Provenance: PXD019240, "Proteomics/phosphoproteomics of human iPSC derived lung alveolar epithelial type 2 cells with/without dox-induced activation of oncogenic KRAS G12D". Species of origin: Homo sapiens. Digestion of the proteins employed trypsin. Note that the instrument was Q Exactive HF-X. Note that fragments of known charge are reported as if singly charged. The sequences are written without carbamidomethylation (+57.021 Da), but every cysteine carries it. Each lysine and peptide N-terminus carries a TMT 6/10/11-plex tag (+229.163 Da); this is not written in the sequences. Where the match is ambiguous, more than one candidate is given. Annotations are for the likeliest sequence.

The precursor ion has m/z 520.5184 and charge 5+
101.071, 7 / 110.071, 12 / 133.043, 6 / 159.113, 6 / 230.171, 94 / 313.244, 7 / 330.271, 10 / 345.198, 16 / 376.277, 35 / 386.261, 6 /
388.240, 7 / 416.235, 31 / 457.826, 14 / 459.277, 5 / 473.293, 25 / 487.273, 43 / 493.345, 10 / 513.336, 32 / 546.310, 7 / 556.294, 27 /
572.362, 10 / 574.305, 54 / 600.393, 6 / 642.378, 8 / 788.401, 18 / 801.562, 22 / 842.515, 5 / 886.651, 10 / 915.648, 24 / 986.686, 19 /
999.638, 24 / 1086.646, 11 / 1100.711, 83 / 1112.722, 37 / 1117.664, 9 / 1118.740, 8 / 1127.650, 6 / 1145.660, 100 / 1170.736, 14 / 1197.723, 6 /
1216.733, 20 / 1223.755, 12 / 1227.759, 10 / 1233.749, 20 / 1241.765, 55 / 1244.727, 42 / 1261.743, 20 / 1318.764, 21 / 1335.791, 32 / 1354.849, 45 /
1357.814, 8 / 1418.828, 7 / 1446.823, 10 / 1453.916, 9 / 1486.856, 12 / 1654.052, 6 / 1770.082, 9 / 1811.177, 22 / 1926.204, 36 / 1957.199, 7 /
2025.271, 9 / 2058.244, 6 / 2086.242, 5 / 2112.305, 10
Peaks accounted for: 376.28 (y1 +K), 513.34 (y2 +H), 642.38 (y3 +E), 999.64 (y4 +K), 1112.72 (y5 +L), 1241.77 (y6 +E), 1354.85 (y7 +L), 1453.92 (y8 +V), 1811.18 (y9 +K), 1926.20 (y10 +D), 2025.27 (y11 +V), 2112.31 (y12 +S), 345.20 (b1 +D), 416.24 (b2 +A), 487.27 (b3 +A), 574.31 (b4 +S), 788.40 (b6 +VD), 1145.66 (b7 +K), 1244.73 (b8 +V), 1357.81 (b9 +L), 1486.86 (b10 +E), 1957.20 (b12 +LK), 2086.24 (b13 +E), 1223.76 (y6-18), 556.29 (b4-18), 1127.65 (b7-18), 388.24 (a2), 459.28 (a3), 546.31 (a4), 1117.66 (a7), 1216.73 (a8), 2058.24 (a13), 473.29 (int DK), 572.36 (int VDK), 600.39 (int ELK), 110.07 (H immonium), 230.17 (whole tag)
Top candidate: DAASVDKVLELKEHK
Posterior probability: 99%
PTMs: only the fixed ones
Chemical formula: C105[13C]16H204N24[15N]4O33
Theoretical neutral mass: 2597.5564 Da
Intensity explained: 69%
Cleavages seen: 14 of 14
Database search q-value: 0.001
Source protein: Heterogeneous nuclear ribonucleoprotein D-like (HNRNPDL, O14979)
Order not shown by the fragments: none